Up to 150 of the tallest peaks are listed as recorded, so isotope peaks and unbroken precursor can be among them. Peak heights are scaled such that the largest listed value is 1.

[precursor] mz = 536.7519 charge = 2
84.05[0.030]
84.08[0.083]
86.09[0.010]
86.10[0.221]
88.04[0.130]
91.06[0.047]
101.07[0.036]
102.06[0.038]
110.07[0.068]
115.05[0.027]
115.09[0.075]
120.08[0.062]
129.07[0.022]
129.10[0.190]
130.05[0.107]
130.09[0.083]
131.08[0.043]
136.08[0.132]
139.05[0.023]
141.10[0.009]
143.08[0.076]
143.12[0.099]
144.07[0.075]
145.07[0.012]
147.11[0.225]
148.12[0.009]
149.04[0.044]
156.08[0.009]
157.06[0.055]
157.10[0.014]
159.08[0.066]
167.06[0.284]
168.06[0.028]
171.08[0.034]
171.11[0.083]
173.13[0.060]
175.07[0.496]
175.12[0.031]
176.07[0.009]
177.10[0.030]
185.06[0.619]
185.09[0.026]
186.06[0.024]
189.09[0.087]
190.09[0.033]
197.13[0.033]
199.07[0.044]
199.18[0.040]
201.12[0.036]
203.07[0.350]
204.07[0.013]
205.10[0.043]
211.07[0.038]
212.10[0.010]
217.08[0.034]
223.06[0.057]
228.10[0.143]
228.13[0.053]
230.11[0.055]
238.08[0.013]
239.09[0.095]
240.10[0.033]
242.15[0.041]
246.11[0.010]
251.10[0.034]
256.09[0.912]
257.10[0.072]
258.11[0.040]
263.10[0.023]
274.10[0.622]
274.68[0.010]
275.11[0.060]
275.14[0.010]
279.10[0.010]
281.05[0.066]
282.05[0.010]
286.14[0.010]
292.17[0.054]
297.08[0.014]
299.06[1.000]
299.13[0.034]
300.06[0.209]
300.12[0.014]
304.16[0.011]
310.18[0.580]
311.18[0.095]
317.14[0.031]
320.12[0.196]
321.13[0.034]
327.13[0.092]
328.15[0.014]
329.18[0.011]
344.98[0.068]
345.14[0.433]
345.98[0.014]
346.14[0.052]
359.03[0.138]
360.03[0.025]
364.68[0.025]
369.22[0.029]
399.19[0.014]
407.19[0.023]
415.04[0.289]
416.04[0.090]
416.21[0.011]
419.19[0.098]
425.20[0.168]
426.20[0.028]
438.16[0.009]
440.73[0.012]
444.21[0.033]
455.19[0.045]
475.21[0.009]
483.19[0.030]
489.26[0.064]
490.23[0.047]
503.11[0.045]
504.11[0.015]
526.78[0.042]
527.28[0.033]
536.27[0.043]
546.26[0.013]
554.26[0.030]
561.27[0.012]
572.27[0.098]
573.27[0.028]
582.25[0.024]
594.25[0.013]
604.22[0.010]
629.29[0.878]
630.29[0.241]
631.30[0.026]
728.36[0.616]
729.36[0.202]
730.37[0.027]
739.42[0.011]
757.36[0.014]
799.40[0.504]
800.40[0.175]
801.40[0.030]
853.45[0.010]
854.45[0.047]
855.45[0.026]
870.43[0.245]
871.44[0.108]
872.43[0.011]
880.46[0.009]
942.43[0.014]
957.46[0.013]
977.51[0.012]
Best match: DSAAVGFDYK
Posterior probability: 99%
Next best: nothing close
Mods: none; Molecular formula: C48H69N11O17; Share of listed intensity explained: 68%; Backbone bonds with an ion: 9 of 9; Protein: Src substrate cortactin (CTTN, Q14247); Position in protein: 281-290; Taxon: Homo sapiens; Precursor neutral mass: 1071.489 Da; Order not fixed by the main ion series: none
Marked peaks:
- 84.08: imm K-NH3
- 88.04: a1
- 115.09: internal AA-CO
- 120.08: imm F
- 129.10: y1-H2O
- 130.09: y1-NH3
- 131.08: internal SA-CO
- 136.08: imm Y
- 143.08: internal AA
- 143.12: internal AV-CO
- 147.11: y1
- 148.12: y1 isotope
- 157.10: internal VG
- 159.08: internal SA
- 171.11: internal AV
- 175.07: a2
- 176.07: a2 isotope
- 177.10: internal GF-CO
- 185.06: b2-H2O
- 186.06: b2-H2O isotope
- 203.07: b2
- 204.07: b2 isotope
- 205.10: internal GF
- 212.10: internal SAA-H2O
- 228.13: internal AVG
- 230.11: internal SAA
- 242.15: internal AAV
- 246.11: a3
- 251.10: internal DY-CO
- 256.09: b3-H2O
- 257.10: b3-H2O isotope
- 263.10: internal FD
- 274.10: b3
- 275.11: b3 isotope
- 279.10: internal DY
- 292.17: y2-H2O
- 304.16: internal VGF
- 310.18: y2
- 311.18: y2 isotope
- 317.14: a4
- 320.12: internal GFD
- 321.13: internal GFD isotope
- 327.13: b4-H2O
- 329.18: internal SAAV
- 345.14: b4
- 346.14: b4 isotope
- 364.68: y6++
- 407.19: y3-H2O
- 416.21: a5
- 419.19: internal VGFD
- 425.20: y3
- 426.20: y3 isotope
- 444.21: b5
- 483.19: internal GFDY
- 554.26: y4-H2O
- 572.27: y4
- 573.27: y4 isotope
- 629.29: y5
- 630.29: y5 isotope
- 631.30: y5 2nd isotope
- 728.36: y6
- 729.36: y6 isotope
- 730.37: y6 2nd isotope
- 799.40: y7
- 800.40: y7 isotope
- 801.40: y7 2nd isotope
- 870.43: y8
- 871.44: y8 isotope
- 872.43: y8 2nd isotope
- 957.46: y9

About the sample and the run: Sample species: Homo sapiens. Spectra were acquired by HCD fragmentation.